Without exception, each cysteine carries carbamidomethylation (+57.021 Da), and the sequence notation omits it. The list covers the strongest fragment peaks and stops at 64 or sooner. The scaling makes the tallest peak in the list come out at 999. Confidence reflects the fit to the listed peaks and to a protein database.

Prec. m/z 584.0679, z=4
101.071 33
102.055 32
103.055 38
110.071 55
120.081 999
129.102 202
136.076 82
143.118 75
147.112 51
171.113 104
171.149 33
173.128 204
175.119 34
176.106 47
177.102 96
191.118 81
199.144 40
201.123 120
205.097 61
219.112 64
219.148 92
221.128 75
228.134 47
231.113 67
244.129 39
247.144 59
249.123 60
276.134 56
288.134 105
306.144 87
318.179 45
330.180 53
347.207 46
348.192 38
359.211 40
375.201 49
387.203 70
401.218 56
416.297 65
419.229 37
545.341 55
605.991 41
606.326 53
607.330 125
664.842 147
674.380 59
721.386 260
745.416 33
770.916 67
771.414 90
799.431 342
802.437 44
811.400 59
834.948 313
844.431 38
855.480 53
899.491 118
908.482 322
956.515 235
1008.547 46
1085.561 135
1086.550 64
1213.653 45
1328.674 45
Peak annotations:
  147.112 y1
  416.297 y3
  545.341 y4
  674.380 y5
  745.416 y6
  802.437 y7
  899.491 y8
  956.515 y9
  1085.561 y10
  1213.653 y11
  607.330 y11++
  1328.674 y12
  664.842 y12++
  721.386 y13++
  770.916 y14++
  799.431 y15++
  834.948 y16++
  908.482 y17++
  605.991 y17+++
  1008.547 y19++
  171.113 b2
  318.179 b3
  419.229 b4
  129.102 y1-H2O
  401.218 b4-H2O
  143.118 a2
  173.128 int(TV-CO)
  177.102 int(GF-CO)
  191.118 int(FA-CO)
  201.123 int(TV)
  205.097 int(GF)
  219.112 int(FA)
  219.148 int(VF-CO)
  221.128 int(FT-CO)
  228.134 int(AGV)
  231.113 int(FT-H2O)
  244.129 int(DK)
  247.144 int(VF)
  249.123 int(FT)
  276.134 int(FAG)
  288.134 int(GFT-H2O)
  306.144 int(GFT)
  330.180 int(FTV-H2O)
  348.192 int(FTV)
  375.201 int(VFAG)
  102.055 immonium E
  120.081 immonium F
  606.326 y17+++ isotope
  771.414 y14++ isotope
Proposed peptide: LGFTVFAGVLDKEGPGAEELRK
ID confidence: 99%
Alternative assignments: none found
Modified residues: none
Calculated mass: 2332.2427 Da
Precursor error: -0.1 ppm
Protein match: Estradiol 17-beta-dehydrogenase 2 (Hsd17b2, P51658)
Residues whose order the peaks leave open: L1-G2, L20-R21

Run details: Taxon: Mus musculus. The sample: genotype: wild type; material: bladder; extract: integral membrane fraction (carbonate-extracted); time: adult. Protease: trypsin.